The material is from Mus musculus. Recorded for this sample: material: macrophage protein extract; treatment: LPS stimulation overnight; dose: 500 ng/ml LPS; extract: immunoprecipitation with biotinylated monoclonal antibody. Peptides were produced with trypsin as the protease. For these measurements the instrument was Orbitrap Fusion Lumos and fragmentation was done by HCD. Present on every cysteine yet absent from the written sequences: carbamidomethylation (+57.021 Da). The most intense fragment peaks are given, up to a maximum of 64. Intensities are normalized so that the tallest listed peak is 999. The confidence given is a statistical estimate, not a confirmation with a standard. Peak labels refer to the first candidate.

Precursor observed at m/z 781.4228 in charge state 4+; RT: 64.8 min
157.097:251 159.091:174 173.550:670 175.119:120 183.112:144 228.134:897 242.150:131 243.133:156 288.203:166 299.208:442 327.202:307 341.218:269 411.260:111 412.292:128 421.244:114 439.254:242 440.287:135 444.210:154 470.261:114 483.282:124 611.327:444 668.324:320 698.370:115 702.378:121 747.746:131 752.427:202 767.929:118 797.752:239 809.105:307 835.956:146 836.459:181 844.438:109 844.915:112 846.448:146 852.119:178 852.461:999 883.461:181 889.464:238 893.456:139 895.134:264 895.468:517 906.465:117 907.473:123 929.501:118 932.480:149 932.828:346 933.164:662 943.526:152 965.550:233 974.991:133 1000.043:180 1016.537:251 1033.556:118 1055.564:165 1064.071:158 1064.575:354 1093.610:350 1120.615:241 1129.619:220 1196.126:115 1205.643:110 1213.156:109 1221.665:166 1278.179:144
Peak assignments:
ion	m/z
y8	852.461
b3	228.134
y26+++ isotope	933.164
y25+++ isotope	895.468
y5	611.327
a4	299.208
y20++ isotope	1064.575
y11	1093.610
y26+++	932.828
y23+++	809.105
b4	327.202
internal GAVL	341.218
y25+++	895.134
b2	157.097
y21++	1120.615
y9	965.550
y16++ isotope	836.459
y19++	1000.043
y24+++	852.119
y2	288.203
y12	1221.665
y20-NH3++	1055.564
y20++	1064.071
internal LE	243.133
y16++	835.956
b5	440.287
internal QL	242.150
a5	412.292
y9++	483.282
y1	175.119
b7	698.370
y23++	1213.156
Best match: VGAVLEEGQLQNTLHAQLQGALAGLGHEIR, 0.99
Modifications: none; Molecular formula: C135H224N42O43; Theoretical neutral mass: 3121.6632 Da; Error: -0.4 ppm; Bonds covered: 17 of 29; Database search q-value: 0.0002; Observed mass: 3121.662 Da; Order taken from the database: V1-G2, G8-Q9, N12-L14, H15-L18, G20-A21, A23-L25, G26-E28